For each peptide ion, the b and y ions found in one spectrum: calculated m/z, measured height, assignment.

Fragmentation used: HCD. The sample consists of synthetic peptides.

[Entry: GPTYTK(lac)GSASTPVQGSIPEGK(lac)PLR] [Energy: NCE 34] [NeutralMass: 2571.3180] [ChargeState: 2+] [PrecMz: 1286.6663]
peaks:
[155.0815,7] (b2+)
[175.1190,16] (y1+)
[256.1292,14] (b3+)
[385.2558,28] (y3+)
[642.3933,35] (y5+)
[720.3563,9] (b6+)
[868.4887,99] (y7+)
[981.5728,13] (y8+)
[1068.6047,9] (y9+)
[1125.6262,40] (y10+)
[1253.6848,27] (y11+)
[1449.8060,100] (y13+)
[1550.8536,18] (y14+)
[1637.8857,22] (y15+)
[1708.9229,16] (y16+)
[1795.9548,11] (y17+)
[1852.9763,21] (y18+)

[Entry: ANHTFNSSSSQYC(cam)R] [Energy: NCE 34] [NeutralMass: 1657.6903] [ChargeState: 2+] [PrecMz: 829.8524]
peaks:
[175.1190,12] (y1+)
[323.1462,42] (b3+)
[424.1939,19] (b4+)
[498.2129,6] (y3+)
[713.3035,9] (y5+)
[737.3124,20] (y12++)
[800.3356,18] (y6+)
[887.3676,22] (y7+)
[974.3996,45] (y8+)
[1088.4425,62] (y9+)
[1235.5110,100] (y10+)
[1336.5586,79] (y11+)

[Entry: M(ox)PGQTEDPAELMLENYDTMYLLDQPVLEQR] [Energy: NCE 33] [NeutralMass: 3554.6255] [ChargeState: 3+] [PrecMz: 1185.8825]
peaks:
[175.1190,19] (y1+)
[245.0954,3] (b2+)
[302.1169,3] (b3+)
[303.1775,42] (y2+)
[430.1755,6] (b4+)
[432.2201,24] (y3+)
[531.2231,4] (b5+)
[545.3042,28] (y4+)
[644.3726,5] (y5+)
[660.2657,8] (b6+)
[741.4254,100] (y6+)
[775.2927,32] (b7+)
[869.4839,73] (y7+)
[872.3455,2] (b8+)
[943.3826,11] (b9+)
[984.5109,68] (y8+)
[1072.4252,52] (b10+)
[1097.5950,61] (y9+)
[1185.5093,35] (b11+)
[1210.6790,45] (y10+)
[1316.5497,23] (b12+)
[1373.7423,39] (y11+)
[1429.6338,11] (b13+)
[1504.7828,13] (y12+)
[1558.6764,7] (b14+)
[1605.8304,6] (y13+)
[1672.7194,3] (b15+)
[1720.8574,11] (y14+)
[1883.9208,3] (y15+)
[1997.9637,3] (y16+)

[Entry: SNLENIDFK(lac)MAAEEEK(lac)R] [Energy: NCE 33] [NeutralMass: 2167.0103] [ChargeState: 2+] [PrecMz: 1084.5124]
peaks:
[175.1190,100] (y1+)
[202.0822,88] (b2+)
[315.1663,22] (b3+)
[375.2350,26] (y2+)
[633.3203,26] (y4+)
[671.3359,27] (b6+)
[833.4000,55] (y6+)
[904.4371,79] (y7+)
[1035.4775,93] (y8+)
[1235.5936,59] (y9+)
[1382.6620,52] (y10+)
[1497.6890,91] (y11+)
[1610.7731,33] (y12+)
[1853.8585,25] (y14+)

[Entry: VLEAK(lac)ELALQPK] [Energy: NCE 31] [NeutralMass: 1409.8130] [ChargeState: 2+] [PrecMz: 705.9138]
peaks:
[147.1128,56] (y1+)
[213.1598,75] (b2+)
[244.1656,100] (y2+)
[342.2024,36] (b3+)
[372.2242,25] (y3+)
[413.2395,21] (b4+)
[485.3082,16] (y4+)
[499.7977,3] (y8++)
[535.3162,8] (y9++)
[556.3453,39] (y5+)
[584.3346,2] (b10++)
[613.3555,6] (b5+)
[669.4294,24] (y6+)
[742.3981,15] (b6+)
[798.4720,35] (y7+)
[926.5193,11] (b8+)
[998.5881,16] (y8+)
[1039.6034,3] (b9+)
[1069.6252,26] (y9+)
[1198.6677,25] (y10+)
[1311.7518,3] (y11+)

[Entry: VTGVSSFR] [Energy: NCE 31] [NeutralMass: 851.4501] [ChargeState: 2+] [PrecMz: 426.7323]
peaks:
[175.1190,24] (y1+)
[201.1234,28] (b2+)
[248.6293,3] (y4++)
[258.1448,9] (b3+)
[322.1874,1] (y2+)
[357.2133,12] (b4+)
[377.1981,5] (y7++)
[409.2194,8] (y3+)
[496.2514,42] (y4+)
[595.3198,8] (y5+)
[652.3413,100] (y6+)
[753.3890,48] (y7+)

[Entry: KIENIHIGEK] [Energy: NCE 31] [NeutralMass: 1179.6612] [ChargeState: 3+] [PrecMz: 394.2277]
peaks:
[147.1128,100] (y1+)
[223.6341,3] (y4++)
[242.1863,7] (b2+)
[276.1554,8] (y2+)
[292.1635,34] (y5++)
[333.1768,88] (y3+)
[348.7056,5] (y6++)
[368.2110,33] (b6++)
[371.2289,2] (b3+)
[405.7271,15] (y7++)
[424.7531,3] (b7++)
[446.2609,75] (y4+)
[453.2638,10] (b8++)
[470.2484,30] (y8++)
[485.2718,14] (b4+)
[526.7904,52] (y9++)
[583.3198,50] (y5+)
[598.3559,29] (b5+)
[696.4039,11] (y6+)
[735.4148,8] (b6+)
[810.4468,26] (y7+)
[939.4894,17] (y8+)

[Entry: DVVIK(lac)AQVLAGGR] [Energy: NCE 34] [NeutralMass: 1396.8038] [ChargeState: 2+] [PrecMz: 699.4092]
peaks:
[175.1190,35] (y1+)
[215.1026,70] (b2+)
[232.1404,3] (y2+)
[289.1619,15] (y3+)
[314.1711,54] (b3+)
[360.1990,22] (y4+)
[427.2551,6] (b4+)
[473.2831,20] (y5+)
[486.2853,8] (y9++)
[542.8273,5] (y10++)
[572.3515,18] (y6+)
[612.3533,2] (b12++)
[698.4083,3] (b6+)
[700.4100,34] (y7+)
[771.4471,100] (y8+)
[971.5632,97] (y9+)
[1084.6473,55] (y10+)
[1183.7157,10] (y11+)

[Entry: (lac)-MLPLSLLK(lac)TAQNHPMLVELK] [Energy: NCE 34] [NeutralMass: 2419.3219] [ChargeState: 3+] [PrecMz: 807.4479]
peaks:
[147.1128,37] (y1+)
[204.0689,31] (b1+)
[260.1969,54] (y2+)
[317.1530,35] (b2+)
[389.2395,31] (y3+)
[414.2057,22] (b3+)
[415.2462,9] (y7++)
[488.3079,23] (y4+)
[527.2898,7] (b4+)
[601.3920,12] (y5+)
[614.3218,2] (b5+)
[640.3450,9] (y11++)
[690.8688,21] (y12++)
[732.4324,6] (y6+)
[790.9269,36] (y13++)
[829.4852,100] (y7+)
[847.4689,30] (y14++)
[904.0109,16] (y15++)
[947.5270,32] (y16++)
[966.5441,24] (y8+)
[1004.0690,10] (y17++)
[1052.5953,14] (y18++)
[1080.5870,20] (y9+)
[1208.6456,14] (y10+)
[1279.6827,40] (y11+)
[1380.7303,53] (y12+)
[1580.8464,26] (y13+)
[1693.9305,9] (y14+)

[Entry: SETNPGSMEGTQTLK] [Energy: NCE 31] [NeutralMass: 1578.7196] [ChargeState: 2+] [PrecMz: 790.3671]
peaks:
[147.1128,51] (y1+)
[217.0819,100] (b2+)
[260.1969,21] (y2+)
[318.1296,23] (b3+)
[361.2445,5] (y3+)
[432.1725,21] (b4+)
[489.3031,5] (y4+)
[574.7844,24] (y11++)
[590.3508,2] (y5+)
[647.3723,17] (y6+)
[673.2787,5] (b7+)
[746.8510,3] (y14++)
[776.4149,21] (y7+)
[804.3193,1] (b8+)
[907.4553,9] (y8+)
[933.3618,1] (b9+)
[994.4874,8] (y9+)
[1051.5088,8] (y10+)
[1148.5616,46] (y11+)
[1262.6045,2] (y12+)
[1433.6213,1] (b14+)